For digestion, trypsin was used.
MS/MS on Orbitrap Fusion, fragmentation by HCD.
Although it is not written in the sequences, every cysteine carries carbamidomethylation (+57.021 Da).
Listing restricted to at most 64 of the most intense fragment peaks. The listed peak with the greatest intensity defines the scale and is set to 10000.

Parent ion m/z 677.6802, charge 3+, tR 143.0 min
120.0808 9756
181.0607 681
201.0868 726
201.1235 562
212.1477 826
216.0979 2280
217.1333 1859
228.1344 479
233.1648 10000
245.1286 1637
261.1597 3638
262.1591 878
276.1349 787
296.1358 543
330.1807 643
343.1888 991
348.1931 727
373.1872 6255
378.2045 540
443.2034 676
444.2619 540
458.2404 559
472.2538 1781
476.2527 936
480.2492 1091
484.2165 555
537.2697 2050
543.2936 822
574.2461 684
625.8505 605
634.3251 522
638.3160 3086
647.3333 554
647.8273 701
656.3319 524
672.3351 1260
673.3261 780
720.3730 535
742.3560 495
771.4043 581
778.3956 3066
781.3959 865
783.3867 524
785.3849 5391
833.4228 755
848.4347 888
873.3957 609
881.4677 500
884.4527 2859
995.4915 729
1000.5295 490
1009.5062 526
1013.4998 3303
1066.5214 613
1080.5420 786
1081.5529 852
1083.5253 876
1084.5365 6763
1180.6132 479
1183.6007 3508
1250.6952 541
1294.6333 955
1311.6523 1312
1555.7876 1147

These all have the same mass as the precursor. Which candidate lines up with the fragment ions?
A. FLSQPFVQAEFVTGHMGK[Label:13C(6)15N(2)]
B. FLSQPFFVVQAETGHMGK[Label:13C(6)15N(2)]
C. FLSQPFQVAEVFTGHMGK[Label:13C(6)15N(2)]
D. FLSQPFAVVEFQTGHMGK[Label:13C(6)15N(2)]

C
Totals of matched b and y ions: 17 for A, 13 for B, 19 for C and 13 for D.

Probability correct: 99%
Annotated peaks:
212.1477,y2+
343.1888,y3+
480.2492,y4+
537.2697,y5+
638.3160,y6+
785.3849,y7+
884.4527,y8+
1013.4998,y9+
1084.5365,y10+
1183.6007,y11+
1311.6523,y12+
656.3319,y12++
1555.7876,y14+
778.3956,y14++
261.1597,b2+
348.1931,b3+
476.2527,b4+
720.3730,b6+
848.4347,b7+
995.4915,y9-H2O+
1066.5214,y10-H2O+
1294.6333,y12-NH3+
647.3333,y12-H2O++
647.8273,y12-NH3++
833.4228,y15-H2O++
330.1807,b3-H2O+
458.2404,b4-H2O+
1000.5295,b9-H2O+
233.1648,a2+
201.0868,int. AE
201.1235,int. LS
216.0979,int. SQ
217.1333,int. PF-CO
228.1344,int. QV
245.1286,int. PF
276.1349,int. FQ
296.1358,int. TGH
373.1872,int. QPF
443.2034,int. FTGH
472.2538,int. PFQV
543.2936,int. PFQVA
672.3351,int. PFQVAE
120.0808,F immonium